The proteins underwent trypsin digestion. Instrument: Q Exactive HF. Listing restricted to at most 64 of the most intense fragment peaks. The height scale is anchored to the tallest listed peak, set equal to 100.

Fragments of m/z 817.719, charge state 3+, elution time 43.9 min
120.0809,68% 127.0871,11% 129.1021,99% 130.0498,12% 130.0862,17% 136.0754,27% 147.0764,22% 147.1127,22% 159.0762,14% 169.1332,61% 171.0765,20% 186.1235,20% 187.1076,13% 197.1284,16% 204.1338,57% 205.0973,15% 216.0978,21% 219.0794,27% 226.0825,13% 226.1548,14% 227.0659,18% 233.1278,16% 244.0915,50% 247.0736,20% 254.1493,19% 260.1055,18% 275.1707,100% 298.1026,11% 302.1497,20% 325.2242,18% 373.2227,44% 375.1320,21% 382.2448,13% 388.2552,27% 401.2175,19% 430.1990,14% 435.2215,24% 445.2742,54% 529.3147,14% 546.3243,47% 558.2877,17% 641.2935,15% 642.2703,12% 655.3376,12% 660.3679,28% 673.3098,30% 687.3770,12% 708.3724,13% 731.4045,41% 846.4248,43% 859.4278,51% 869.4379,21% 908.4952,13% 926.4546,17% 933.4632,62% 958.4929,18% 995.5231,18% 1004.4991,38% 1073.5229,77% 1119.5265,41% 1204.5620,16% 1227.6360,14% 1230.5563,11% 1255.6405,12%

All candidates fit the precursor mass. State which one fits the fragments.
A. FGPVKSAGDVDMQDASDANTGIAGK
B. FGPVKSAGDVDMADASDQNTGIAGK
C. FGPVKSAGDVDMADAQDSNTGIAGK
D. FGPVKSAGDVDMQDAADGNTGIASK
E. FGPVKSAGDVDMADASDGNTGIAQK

Answer: A

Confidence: secure, 99%
Matched peaks: 275.17 (y3) | 129.10 (y1-H2O) | 1073.52 (b11) | 120.08 (F immonium) | 933.46 (y10) | 169.13 (PV-CO internal) | 204.13 (y2) | 445.27 (y5) | 859.43 (b9) | 244.09 (QD internal) | 546.32 (y6) | 373.22 (a4) | 846.42 (y9) | 1119.53 (y12) | 731.40 (y8) | 1004.50 (y11) | 660.37 (y7) | 388.26 (y4) | 219.08 (DM-CO internal) | 147.11 (y1) | 216.10 (NT internal) | 375.13 (DMQ internal) | 302.15 (b3) | 186.12 (y2-H2O) | 247.07 (DM internal) | 401.22 (b4) | 254.15 (GPV internal) | 325.22 (PVK internal) | 958.49 (b10) | 260.11 (MQ internal) | 130.09 (y1-NH3) | 197.13 (PV internal) | 1204.56 (b12) | 205.10 (b2) | 529.31 (b5) | 159.08 (SA internal) | 382.24 (GPVK internal) | 187.11 (y2-NH3) | 687.38 (b7) | 1230.56 (y13-NH3)